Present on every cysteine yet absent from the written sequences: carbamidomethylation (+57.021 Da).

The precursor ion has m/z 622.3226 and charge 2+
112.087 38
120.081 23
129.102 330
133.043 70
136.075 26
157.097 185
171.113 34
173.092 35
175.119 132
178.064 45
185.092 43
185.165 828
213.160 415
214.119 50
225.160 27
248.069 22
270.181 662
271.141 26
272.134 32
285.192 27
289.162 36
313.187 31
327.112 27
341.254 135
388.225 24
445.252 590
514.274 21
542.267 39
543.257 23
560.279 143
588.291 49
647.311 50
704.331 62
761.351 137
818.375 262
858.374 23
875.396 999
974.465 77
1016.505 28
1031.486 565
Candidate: VIGVGGGGSN[Deamidated]GVNR
Confidence: very high, 99%
Molecular formula: C50H86N18O19
Explained intensity: 90%
Backbone bonds with an ion: 11 of 13
Precursor neutral mass: 1242.631 Da
Residues whose order the peaks leave open: V1-I2, G11-V12
Peak assignments:
112.087 imm. R-NH3
129.102 internal GV-CO
157.097 internal GV
171.113 internal IG
175.119 y1+
185.165 a2+
213.160 b2+
214.119 internal VN
270.181 b3+
271.141 internal GVN
272.134 y2-NH3+
289.162 y2+
445.252 y4+
543.257 y5-NH3+
560.279 y5+
647.311 y6+
704.331 y7+
761.351 y8+
818.375 y9+
858.374 y10-NH3+
875.396 y10+
974.465 y11+
1031.486 y12+

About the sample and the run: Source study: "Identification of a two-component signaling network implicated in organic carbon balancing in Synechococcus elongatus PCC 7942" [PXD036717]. Sample source (organism): Synechococcus elongatus PCC 7942 = FACHB-805. The sample: strain: PCC 7942; material: cells; genotype: sucrose export strain (CscB-SPS); extract: streptavidin-enriched biotinylated proteins; comparison: RpaA-APEX2 bait versus parent strain without fusion. For digestion, trypsin was used. What were the spectra measured on? Q Exactive. Peaks come from MaxQuant's processed lists, in which most multiply charged fragments are given as 1+.